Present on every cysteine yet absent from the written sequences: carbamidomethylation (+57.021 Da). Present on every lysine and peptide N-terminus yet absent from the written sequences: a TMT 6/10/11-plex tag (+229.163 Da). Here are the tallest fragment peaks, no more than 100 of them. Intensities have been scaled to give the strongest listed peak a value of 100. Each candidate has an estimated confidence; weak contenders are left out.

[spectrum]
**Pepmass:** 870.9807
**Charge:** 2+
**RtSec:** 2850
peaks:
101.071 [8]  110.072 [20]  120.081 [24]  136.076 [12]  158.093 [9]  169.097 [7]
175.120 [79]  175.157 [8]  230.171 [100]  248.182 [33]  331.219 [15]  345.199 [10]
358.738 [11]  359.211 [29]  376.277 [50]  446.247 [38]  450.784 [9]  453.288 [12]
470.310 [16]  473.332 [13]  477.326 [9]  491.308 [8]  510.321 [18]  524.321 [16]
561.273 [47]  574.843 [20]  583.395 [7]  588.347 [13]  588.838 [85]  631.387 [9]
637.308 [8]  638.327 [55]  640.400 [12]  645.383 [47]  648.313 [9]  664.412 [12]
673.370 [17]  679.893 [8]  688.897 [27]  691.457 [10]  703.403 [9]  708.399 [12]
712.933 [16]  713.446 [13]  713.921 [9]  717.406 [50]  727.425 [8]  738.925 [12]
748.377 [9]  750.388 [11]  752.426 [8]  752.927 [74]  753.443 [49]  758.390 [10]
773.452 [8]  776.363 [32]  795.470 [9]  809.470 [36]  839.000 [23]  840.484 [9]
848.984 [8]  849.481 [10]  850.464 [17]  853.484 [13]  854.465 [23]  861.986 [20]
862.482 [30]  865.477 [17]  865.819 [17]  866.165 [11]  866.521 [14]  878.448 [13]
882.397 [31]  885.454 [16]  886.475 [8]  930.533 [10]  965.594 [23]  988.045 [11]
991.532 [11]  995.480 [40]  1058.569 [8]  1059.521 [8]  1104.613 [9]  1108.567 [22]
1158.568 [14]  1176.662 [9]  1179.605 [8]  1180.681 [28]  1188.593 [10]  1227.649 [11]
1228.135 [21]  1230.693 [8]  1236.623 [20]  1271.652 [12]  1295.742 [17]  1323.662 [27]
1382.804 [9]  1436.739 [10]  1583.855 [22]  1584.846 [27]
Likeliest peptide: TDDSQPWVLPVVR, probability 0.99
Formula: C76[13C]4H126N19[15N]O23
Theoretical neutral mass: 1739.9409 Da
Error: +3.4 ppm
Intensity explained: 23%
Cleavages seen: 8 of 12
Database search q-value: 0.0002
Source protein: Aspartate aminotransferase, cytoplasmic (Got1, P13221)
Species: Rattus norvegicus
Order not fixed by the main ion series: P6-V8, P10-V12
Marked peaks:
101.071: imm Q
158.093: y1-NH3+
175.120: y1+
230.171: intact tag
331.219: b1+
446.247: b2+
453.288: y4-NH3+
470.310: y4+
561.273: b3+
583.395: y5+
648.313: b4+
776.363: b5+
965.594: y8+
1158.568: b8+
1180.681: y10+
1271.652: b9+

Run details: The sample material stems from Rattus norvegicus. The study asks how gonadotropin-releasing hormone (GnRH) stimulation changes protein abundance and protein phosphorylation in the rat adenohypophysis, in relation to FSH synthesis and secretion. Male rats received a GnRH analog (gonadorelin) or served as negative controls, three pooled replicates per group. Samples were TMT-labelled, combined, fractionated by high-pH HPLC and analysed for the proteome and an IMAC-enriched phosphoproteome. Sample conditions: material: adenohypophysis; multiplexed conditions: negative control and GnRH (gonadorelin) treated. Proteins were cut into peptides with trypsin. Mass spectrometer: Q Exactive HF. Fragmentation method: HCD.